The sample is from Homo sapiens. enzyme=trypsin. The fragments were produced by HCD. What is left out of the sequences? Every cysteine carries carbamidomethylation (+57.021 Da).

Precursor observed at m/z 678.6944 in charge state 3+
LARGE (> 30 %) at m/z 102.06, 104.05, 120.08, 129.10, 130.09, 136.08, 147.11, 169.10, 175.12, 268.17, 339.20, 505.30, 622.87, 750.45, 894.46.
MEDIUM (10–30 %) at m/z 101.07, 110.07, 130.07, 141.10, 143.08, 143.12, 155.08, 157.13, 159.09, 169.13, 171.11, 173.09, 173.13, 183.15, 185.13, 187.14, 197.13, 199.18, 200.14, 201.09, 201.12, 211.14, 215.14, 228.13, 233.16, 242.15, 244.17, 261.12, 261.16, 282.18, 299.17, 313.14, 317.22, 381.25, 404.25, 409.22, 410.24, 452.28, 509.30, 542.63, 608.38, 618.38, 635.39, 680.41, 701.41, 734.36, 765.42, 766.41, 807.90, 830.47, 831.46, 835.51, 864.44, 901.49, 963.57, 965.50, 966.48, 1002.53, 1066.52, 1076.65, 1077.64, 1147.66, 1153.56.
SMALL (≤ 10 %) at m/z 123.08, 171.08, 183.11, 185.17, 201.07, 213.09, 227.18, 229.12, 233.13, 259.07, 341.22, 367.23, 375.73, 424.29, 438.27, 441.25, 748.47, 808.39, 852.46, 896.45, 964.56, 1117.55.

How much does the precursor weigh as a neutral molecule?
It is 2033.061 Da, since (m/z − 1.00728) × 3 gives that value.

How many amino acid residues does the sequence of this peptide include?
It contains 21 residues.

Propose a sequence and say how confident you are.
APVAIGVAAMSTAEM[Oxidation]LTSGLK
Assignment confidence: 99%

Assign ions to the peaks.
102.06  Imm-E
104.05  Imm-M
129.10  y1-H2O+
130.09  y1-NH3+
141.10  a2+
147.11  y1+
169.10  b2+
228.13  int. GVA
242.15  int. AIG
268.17  b3+
299.17  int. GVAA
317.22  y3+
339.20  b4+
341.22  int. VAIG
381.25  int. PVAI
404.25  y4+
424.29  a5+
438.27  int. PVAIG
452.28  b5+
505.30  y5+
509.30  b6+
608.38  b7+
618.38  y6+
750.45  b9+
765.42  y7+
894.46  y8+
965.50  y9+

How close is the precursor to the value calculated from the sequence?
The theoretical value, m/z 678.6918, yields a relative error of +3.8 ppm.

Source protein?
Eukaryotic translation initiation factor 2D (EIF2D, P41214), residues 142 to 162.